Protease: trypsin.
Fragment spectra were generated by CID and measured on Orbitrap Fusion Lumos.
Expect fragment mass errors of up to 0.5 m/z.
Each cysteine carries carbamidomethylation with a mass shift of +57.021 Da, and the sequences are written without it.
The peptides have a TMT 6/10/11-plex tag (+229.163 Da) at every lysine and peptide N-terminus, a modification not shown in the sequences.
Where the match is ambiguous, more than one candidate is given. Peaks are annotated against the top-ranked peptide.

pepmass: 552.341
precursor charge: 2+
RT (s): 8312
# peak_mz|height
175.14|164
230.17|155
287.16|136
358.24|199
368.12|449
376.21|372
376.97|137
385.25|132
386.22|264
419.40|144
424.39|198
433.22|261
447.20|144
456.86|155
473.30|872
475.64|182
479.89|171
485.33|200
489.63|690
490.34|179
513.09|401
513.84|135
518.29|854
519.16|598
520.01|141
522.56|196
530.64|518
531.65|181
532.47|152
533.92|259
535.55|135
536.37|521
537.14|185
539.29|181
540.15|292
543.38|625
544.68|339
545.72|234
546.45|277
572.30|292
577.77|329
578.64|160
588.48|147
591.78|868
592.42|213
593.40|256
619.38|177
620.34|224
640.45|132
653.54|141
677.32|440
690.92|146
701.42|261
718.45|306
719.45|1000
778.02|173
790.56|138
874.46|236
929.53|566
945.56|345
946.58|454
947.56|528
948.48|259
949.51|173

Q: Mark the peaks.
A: y(1) +R (175.14), y(3) +PI (385.25), y(5) +SF (619.38), y(6) +V (718.45), b(1) +G (287.16), b(2) +V (386.22), b(3) +V (485.33), b(4) +S (572.30), b(5) +F (719.45), b(7) +PI (929.53), a(2) (358.24), b(5)-H2O or y(6)-NH3 (701.42), p-H2O(2+) (543.38)

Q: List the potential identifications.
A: GVVSFPIR
Assignment confidence: 0.99
Other possibilities: none

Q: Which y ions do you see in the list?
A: y1, y3, y5 and y6.

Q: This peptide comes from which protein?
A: Alpha-1-macroglobulin (A1m, Q63041), residues 521 to 528 (not unique: other genes encoding it, 1).

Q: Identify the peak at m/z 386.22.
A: That's b(2) at m/z 386.22, in other words the first 2 residues (GV), charge 1+.